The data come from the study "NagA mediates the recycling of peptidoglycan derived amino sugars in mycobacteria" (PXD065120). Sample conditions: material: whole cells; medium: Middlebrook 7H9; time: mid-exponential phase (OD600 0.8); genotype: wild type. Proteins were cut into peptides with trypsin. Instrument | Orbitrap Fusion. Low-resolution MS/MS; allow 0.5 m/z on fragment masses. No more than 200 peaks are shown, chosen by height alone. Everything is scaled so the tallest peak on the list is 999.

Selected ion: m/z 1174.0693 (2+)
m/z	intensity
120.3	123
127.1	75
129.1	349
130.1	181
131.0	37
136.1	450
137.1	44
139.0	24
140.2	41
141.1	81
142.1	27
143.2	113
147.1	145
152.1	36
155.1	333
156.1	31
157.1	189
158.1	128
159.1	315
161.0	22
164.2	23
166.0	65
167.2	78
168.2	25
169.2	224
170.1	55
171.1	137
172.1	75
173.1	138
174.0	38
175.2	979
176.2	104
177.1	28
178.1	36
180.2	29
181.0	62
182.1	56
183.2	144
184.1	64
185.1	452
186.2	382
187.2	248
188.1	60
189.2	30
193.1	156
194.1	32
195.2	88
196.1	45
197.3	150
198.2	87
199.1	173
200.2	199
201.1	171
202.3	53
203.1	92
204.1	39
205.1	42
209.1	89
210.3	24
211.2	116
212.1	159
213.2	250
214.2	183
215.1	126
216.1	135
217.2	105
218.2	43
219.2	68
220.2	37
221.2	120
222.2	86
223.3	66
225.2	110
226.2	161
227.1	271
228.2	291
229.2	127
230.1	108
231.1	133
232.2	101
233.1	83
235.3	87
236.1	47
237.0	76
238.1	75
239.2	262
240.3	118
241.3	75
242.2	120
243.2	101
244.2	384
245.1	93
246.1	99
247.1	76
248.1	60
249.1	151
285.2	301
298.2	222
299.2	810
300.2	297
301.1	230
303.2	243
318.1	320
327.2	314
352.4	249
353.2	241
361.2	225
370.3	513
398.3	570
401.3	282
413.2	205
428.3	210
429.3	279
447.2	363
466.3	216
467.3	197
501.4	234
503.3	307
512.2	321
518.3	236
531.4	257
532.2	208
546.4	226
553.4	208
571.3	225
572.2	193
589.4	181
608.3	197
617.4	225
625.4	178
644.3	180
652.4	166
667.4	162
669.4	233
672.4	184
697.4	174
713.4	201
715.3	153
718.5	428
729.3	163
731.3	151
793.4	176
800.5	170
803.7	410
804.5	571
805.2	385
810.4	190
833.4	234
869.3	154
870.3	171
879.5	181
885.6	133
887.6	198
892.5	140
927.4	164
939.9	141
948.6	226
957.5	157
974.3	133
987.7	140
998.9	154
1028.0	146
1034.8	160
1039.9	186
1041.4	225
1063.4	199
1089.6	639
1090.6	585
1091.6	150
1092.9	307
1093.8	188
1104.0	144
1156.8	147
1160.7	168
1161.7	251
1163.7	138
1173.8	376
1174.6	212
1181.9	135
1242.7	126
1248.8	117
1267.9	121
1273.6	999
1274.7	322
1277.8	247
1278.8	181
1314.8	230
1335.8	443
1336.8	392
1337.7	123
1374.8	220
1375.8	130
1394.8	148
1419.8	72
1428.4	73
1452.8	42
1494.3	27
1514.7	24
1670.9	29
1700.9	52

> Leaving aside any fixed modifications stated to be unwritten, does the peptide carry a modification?
Negative.

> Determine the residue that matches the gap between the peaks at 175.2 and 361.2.
It works out to 186.0, which fits tryptophan (W) (residue mass 186.1).

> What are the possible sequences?
LANVLNGQYTPIDDDTAANWR
Posterior probability: 99%

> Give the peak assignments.
136.1: immonium Y, 159.1: immonium W, 167.2: b2-H2O, 175.2: y1, 185.1: b2, 299.2: b3, 361.2: y2, 370.3: a4, 398.3: b4, 546.4: y4, 608.3: b6-NH3, 617.4: y5, 625.4: b6, 718.5: y6, 793.4: b8-NH3, 810.4: b8, 833.4: y7, 948.6: y8, 1063.4: y9, 1273.6: y11, 1274.7: y11 M+1, 1374.8: y12, 1375.8: y12 M+1, 1514.7: b14

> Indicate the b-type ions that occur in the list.
b2, b3, b4, b6, b8 and b14.